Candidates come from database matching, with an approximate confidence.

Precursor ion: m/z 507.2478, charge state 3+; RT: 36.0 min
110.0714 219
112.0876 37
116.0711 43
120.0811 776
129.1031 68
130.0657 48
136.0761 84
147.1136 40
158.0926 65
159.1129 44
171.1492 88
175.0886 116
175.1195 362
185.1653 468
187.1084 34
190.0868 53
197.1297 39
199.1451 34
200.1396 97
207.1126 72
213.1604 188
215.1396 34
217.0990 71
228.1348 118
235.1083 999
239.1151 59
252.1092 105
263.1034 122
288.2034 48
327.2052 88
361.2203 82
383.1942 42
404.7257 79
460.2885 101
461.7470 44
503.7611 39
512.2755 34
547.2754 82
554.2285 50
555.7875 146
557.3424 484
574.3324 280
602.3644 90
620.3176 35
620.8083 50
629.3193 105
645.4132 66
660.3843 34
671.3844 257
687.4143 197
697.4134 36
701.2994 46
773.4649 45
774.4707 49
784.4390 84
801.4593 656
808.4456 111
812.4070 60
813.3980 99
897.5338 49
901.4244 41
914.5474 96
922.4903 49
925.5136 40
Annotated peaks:
- y1+, 175.1195
- y3+, 361.2203
- y4+, 460.2885
- y5+, 557.3424
- y6+, 671.3844
- y7+, 808.4456
- y7++, 404.7257
- y8+, 922.4903
- y8++, 461.7470
- y9++, 512.2755
- y10++, 555.7875
- y11++, 629.3193
- b2+, 263.1034
- y1-NH3+, 158.0926
- y9-NH3++, 503.7611
- y10-NH3++, 547.2754
- y11-H2O++, 620.3176
- y11-NH3++, 620.8083
- a2+, 235.1083
- internal-VS-CO, 159.1129
- internal-VS, 187.1084
- internal-PV, 197.1297
- internal-NH, 252.1092
- imm. H, 110.0714
- imm. R-NH3, 112.0876
- imm. F, 120.0811
Leading candidate: DFFSTNHNPVSVR, probability 99%
Mods: none | Calculated monoisotopic mass: 1518.7215 Da | Explained intensity: 54% | Bond coverage: 10 of 12

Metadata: Proteins were proteolysed with trypsin. Fragmentation = HCD.